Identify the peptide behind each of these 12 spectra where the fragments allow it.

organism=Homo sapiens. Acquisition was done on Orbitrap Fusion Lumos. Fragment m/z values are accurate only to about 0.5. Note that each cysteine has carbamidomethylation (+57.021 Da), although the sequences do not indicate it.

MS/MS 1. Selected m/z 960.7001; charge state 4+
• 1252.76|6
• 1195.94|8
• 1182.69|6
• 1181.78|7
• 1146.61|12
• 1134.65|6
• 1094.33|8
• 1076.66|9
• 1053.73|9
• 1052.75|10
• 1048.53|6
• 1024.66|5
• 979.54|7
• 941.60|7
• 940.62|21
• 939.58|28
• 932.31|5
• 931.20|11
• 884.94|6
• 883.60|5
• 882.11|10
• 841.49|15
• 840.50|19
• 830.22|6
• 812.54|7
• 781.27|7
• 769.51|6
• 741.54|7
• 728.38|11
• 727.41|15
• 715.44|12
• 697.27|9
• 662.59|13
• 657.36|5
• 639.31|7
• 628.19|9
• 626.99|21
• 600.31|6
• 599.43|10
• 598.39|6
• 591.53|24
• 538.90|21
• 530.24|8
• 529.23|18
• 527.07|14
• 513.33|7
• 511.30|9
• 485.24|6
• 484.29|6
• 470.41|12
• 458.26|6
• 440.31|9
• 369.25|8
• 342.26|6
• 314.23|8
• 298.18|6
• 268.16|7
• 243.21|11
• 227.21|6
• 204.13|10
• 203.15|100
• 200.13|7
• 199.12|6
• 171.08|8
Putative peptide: no reliable match

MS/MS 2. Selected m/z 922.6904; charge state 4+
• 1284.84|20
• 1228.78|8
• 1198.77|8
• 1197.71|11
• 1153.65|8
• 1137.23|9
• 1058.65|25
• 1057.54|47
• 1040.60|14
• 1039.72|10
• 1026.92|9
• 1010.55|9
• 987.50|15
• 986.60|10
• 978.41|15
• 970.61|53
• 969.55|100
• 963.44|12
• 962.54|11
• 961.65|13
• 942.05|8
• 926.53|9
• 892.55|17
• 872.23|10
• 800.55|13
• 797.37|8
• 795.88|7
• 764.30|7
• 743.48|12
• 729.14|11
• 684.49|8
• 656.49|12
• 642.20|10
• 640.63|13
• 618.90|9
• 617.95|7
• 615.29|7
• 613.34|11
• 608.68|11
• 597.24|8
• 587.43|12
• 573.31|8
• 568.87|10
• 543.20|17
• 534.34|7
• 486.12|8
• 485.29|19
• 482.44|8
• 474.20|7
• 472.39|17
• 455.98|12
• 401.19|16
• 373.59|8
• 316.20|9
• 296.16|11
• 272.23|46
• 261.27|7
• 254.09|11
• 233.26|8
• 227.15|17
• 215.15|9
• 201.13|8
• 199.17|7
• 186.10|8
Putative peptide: no peptide assigned

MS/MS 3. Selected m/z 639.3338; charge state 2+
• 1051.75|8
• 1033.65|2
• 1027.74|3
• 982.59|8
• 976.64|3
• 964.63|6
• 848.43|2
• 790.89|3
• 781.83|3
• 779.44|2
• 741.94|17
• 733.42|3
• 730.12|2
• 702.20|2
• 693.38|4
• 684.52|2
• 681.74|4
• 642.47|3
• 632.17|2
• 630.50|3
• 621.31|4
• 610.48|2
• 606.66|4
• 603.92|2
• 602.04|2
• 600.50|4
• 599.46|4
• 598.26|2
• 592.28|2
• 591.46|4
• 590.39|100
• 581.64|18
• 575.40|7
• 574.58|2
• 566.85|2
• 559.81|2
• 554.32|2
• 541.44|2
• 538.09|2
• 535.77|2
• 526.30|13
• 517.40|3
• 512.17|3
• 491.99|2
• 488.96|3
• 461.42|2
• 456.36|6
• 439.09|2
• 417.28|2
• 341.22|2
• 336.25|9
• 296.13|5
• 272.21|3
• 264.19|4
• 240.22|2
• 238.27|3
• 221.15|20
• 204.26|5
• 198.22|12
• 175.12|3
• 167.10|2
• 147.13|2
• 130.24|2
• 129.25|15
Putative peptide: KS(ph)PSRPILDGK, probability 0.99
Calculated monoisotopic mass: 1276.6541 Da
Precursor mass error: -0.8 ppm
Backbone bonds with an ion: 6 of 10
Matched peaks: 147.13 [y1], 204.26 [y2], 642.47 [y6], 982.59 [y9], 491.99 [y9++], 575.40 [y10++], 296.13 [b2], 733.42 [b6], 129.25 [y1-H2O], 964.63 [y9-H2O], 1051.75 [y10-H3PO4], 526.30 [y10-H3PO4++], 198.22 [b2-H3PO4], 976.64 [b9-H3PO4], 1033.65 [b10-H3PO4], 590.39 [parent-H3PO4++]

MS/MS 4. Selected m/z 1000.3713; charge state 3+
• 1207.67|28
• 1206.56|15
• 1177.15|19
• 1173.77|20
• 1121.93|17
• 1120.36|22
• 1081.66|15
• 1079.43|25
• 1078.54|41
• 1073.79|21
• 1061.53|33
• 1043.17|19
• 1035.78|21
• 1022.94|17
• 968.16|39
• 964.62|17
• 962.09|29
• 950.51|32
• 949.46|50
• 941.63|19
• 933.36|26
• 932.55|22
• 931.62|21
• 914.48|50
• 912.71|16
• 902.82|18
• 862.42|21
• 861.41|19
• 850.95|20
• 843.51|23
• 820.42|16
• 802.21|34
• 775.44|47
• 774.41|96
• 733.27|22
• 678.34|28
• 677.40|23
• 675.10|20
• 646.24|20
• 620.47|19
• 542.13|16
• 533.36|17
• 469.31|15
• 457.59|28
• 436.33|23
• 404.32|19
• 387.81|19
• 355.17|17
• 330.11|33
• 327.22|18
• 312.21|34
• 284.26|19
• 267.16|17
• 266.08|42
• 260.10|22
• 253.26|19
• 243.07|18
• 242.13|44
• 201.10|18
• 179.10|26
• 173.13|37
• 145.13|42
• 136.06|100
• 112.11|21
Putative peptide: HDYDDSSEEQS(ph)AEDSYEASPGSETQR, probability 0.35 or HDYDDSSEEQSAEDSYEAS(ph)PGSETQR, probability 0.30 or HDYDDSSEEQSAEDS(ph)YEASPGSETQR, probability 0.30
Positional isomers that this scan does not fully resolve.
Matched peaks, taking the likeliest candidate: 404.32 [y3], 533.36 [y4], 620.47 [y5], 677.40 [y6], 774.41 [y7], 387.81 [y7++], 861.41 [y8], 932.55 [y9], 1061.53 [y10], 253.26 [b2], 266.08 [b4++], 646.24 [b5], 733.27 [b6], 820.42 [b7], 949.46 [b8], 1078.54 [b9], 843.51 [y8-H2O], 1207.67 [y11-NH3], 912.71 [y17-H3PO4++], 1081.66 [y19-H2O++], 1206.56 [b10 or y11-H2O], 968.16 [parent-H3PO4+++], 136.06 [imm. Y], 775.44 [y7 M+1], 950.51 [b8 M+1], 1079.43 [b9 M+1]

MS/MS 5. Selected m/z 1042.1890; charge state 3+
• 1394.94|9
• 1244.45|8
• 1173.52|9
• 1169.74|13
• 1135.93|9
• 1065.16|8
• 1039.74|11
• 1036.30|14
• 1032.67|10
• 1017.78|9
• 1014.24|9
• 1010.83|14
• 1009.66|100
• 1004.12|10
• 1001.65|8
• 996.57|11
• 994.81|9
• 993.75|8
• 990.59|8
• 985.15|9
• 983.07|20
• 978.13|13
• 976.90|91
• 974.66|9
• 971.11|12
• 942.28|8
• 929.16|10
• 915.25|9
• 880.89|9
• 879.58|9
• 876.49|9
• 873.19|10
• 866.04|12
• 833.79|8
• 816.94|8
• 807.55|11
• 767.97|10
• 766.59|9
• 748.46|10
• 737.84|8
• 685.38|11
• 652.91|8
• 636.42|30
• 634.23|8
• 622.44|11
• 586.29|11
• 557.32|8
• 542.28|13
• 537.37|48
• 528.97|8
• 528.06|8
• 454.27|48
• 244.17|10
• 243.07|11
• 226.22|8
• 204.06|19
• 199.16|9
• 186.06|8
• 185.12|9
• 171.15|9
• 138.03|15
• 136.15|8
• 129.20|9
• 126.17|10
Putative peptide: no confident match

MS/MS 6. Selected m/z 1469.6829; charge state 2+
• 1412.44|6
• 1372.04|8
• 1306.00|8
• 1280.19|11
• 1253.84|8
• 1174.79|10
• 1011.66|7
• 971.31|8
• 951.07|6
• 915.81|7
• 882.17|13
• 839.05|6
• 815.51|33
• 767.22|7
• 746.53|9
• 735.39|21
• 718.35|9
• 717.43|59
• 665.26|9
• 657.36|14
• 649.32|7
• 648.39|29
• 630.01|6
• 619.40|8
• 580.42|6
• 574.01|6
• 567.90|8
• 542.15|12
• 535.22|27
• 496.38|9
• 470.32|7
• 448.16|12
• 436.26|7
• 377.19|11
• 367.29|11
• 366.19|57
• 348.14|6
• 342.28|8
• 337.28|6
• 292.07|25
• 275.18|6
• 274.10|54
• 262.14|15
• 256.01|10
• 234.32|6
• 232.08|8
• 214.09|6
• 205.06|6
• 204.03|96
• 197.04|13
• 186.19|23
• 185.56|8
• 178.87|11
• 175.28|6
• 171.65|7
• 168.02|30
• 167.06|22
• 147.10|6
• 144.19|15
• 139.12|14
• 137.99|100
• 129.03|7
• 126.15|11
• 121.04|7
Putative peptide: VLS(ph)PLRSPPLIGSES(ph)AYESFLSADDK, probability 0.55 or VLS(ph)PLRSPPLIGS(ph)ESAYESFLSADDK, probability 0.20 or VLSPLRS(ph)PPLIGSES(ph)AYESFLSADDK, probability 0.10
Positional isomers that this scan does not fully resolve.
Matched peaks, taking the likeliest candidate: 147.10 [y1], 262.14 [y2], 377.19 [y3], 448.16 [y4], 535.22 [y5], 1412.44 [y12], 1280.19 [y23++], 746.53 [b6], 1253.84 [b11], 129.03 [y1-H2O], 735.39 [b7-H3PO4], 648.39 [b6-H3PO4 or y6]

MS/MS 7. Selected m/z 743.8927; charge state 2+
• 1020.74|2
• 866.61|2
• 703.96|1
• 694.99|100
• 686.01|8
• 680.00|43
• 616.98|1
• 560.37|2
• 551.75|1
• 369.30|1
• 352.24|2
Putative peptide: no peptide assigned

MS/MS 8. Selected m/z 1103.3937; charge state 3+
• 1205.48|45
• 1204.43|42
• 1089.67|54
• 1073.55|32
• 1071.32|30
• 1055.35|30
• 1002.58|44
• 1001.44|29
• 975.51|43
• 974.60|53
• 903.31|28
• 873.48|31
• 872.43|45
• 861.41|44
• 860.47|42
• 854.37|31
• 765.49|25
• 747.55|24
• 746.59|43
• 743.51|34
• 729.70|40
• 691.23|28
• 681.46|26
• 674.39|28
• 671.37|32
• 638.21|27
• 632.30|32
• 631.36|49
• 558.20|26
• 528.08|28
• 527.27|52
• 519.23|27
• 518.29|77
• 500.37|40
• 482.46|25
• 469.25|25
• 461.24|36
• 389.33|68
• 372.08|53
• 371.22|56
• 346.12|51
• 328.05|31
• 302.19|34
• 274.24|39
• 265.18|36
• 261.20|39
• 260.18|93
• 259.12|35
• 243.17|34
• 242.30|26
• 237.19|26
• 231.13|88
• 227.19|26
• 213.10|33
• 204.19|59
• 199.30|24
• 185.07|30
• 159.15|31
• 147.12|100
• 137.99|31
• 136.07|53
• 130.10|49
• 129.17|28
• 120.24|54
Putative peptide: YTFDFS(ph)EEEDDDADDDDDDNNDLEELK, probability 0.99
Calculated monoisotopic mass: 3307.1522 Da
Precursor mass error: +2.1 ppm
Backbone bonds with an ion: 13 of 26
Matched peaks: 147.12 [y1], 260.18 [y2], 389.33 [y3], 518.29 [y4], 631.36 [y5], 746.59 [y6], 860.47 [y7], 974.60 [y8], 1089.67 [y9], 1204.43 [y10], 265.18 [b2], 527.27 [b4], 674.39 [b5], 129.17 [y1-H2O], 242.30 [y2-H2O], 872.43 [b7-H3PO4], 1001.44 [b8-H3PO4], 237.19 [a2], 120.24 [imm. F], 136.07 [imm. Y], 519.23 [y4 M+1], 747.55 [y6 M+1], 873.48 [b7-H3PO4 M+1]

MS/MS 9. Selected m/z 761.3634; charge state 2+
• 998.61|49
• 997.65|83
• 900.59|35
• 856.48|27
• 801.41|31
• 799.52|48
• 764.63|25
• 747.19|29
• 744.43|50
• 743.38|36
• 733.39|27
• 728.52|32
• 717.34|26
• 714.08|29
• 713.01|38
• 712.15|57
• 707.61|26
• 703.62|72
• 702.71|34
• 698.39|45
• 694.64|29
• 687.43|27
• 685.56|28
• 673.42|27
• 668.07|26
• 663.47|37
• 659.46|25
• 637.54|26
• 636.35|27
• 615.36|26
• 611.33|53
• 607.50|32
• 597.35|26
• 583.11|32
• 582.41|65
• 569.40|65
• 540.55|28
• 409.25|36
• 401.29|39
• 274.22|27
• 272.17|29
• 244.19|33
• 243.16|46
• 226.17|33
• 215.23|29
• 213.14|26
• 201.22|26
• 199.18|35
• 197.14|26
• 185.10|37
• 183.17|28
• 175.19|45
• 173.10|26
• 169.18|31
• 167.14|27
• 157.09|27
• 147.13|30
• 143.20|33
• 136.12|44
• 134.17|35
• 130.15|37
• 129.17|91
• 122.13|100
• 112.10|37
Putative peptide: LETT(ph)PTTSPLPER, probability 0.70 or LET(ph)TPTTSPLPER, probability 0.25
Positional isomers that this scan does not fully resolve.
Matched peaks, taking the likeliest candidate: 175.19 [y1], 401.29 [y3], 611.33 [y5], 698.39 [y6], 799.52 [y7], 900.59 [y8], 997.65 [y9], 243.16 [b2], 157.09 [y1-H2O], 215.23 [a2], 712.15 [parent-H3PO4++], 998.61 [y9 M+1]

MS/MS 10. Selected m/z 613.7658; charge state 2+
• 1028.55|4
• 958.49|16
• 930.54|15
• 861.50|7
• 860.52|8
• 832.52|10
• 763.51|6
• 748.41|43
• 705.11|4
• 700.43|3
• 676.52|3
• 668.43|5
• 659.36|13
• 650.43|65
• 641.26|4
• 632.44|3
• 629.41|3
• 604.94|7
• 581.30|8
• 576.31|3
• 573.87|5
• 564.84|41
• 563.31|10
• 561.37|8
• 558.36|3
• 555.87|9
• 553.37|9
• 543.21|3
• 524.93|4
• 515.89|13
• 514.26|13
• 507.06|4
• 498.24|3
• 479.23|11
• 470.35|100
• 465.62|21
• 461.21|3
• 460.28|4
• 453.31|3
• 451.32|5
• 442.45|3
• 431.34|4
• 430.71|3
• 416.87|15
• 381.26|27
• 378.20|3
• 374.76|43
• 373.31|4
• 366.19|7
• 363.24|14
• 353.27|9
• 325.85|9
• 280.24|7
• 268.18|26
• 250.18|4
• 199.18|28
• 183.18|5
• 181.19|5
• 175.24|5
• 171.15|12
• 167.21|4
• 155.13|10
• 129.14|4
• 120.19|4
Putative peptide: TPS(ph)LPT(ph)PPTR, probability 0.99
Calculated monoisotopic mass: 1225.5145 Da
Precursor mass error: +2.1 ppm
Backbone bonds with an ion: 8 of 9
Matched peaks: 175.24 [y1], 373.31 [y3], 470.35 [y4], 748.41 [y6], 374.76 [y6++], 431.34 [y7++], 1028.55 [y8], 563.31 [y9++], 199.18 [b2], 366.19 [b3], 479.23 [b4], 576.31 [b5], 453.31 [y4-NH3], 553.37 [y5-H3PO4], 650.43 [y6-H3PO4], 325.85 [y6-H3PO4++], 763.51 [y7-H3PO4], 930.54 [y8-H3PO4], 181.19 [b2-H2O], 268.18 [b3-H3PO4], 381.26 [b4-H3PO4], 558.36 [b5-H2O], 659.36 [b6-H3PO4], 171.15 [a2], 451.32 [a4], 564.84 [parent-H3PO4++], 604.94 [parent-H2O++]

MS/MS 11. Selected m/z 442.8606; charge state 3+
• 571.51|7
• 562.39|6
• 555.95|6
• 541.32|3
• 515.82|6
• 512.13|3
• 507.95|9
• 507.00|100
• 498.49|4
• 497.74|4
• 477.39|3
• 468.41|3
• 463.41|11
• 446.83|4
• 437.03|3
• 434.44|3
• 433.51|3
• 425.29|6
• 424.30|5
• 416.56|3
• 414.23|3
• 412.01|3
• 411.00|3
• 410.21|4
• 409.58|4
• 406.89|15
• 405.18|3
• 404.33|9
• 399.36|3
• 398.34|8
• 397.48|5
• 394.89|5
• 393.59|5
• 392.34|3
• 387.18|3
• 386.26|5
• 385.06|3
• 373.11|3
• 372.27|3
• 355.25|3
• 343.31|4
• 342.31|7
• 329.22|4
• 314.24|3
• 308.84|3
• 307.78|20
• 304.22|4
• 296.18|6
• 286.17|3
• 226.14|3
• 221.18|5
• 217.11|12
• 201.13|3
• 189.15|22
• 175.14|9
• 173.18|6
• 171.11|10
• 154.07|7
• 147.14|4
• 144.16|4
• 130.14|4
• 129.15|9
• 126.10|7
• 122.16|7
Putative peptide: SESLES(ph)PRGER, probability 0.98
Calculated monoisotopic mass: 1325.5613 Da
Precursor mass error: -1.0 ppm
Backbone bonds with an ion: 3 of 10
Matched peaks: 175.14 [y1], 307.78 [y5++], 217.11 [b2], 406.89 [y7-H3PO4++], 507.00 [y9-H3PO4++], 189.15 [a2], 463.41 [b9-H3PO4++ or y8-H3PO4++]

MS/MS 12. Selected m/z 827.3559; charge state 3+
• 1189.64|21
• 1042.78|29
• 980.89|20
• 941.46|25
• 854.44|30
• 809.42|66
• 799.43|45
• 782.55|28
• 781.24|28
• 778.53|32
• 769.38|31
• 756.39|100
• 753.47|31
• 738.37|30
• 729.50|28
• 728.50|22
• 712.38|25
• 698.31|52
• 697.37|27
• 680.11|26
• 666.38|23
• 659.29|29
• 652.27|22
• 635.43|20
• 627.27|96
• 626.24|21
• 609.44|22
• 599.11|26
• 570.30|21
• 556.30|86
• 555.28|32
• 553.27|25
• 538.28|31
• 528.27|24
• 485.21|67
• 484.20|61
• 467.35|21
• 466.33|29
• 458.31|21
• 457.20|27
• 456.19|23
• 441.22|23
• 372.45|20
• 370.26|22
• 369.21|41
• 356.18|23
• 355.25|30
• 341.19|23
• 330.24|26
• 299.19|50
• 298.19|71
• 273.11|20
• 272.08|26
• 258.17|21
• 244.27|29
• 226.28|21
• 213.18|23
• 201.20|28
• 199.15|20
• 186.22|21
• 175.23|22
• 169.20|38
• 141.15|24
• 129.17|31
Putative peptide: QGSPDQVSPVS(ph)EM(ox)TSTSLYQDK, probability 0.50 or QGSPDQVS(ph)PVSEM(ox)TSTSLYQDK, probability 0.40 or QGSPDQVSPVSEM(ox)T(ph)STSLYQDK, probability 0.05
Positional isomers that this scan does not fully resolve.
Matched peaks, taking the likeliest candidate: 553.27 [y4], 666.38 [y5], 753.47 [y6], 854.44 [y7], 941.46 [y8], 1189.64 [y10], 186.22 [b2], 485.21 [b5], 712.38 [b7], 799.43 [b8], 129.17 [y1-H2O], 244.27 [y2-H2O]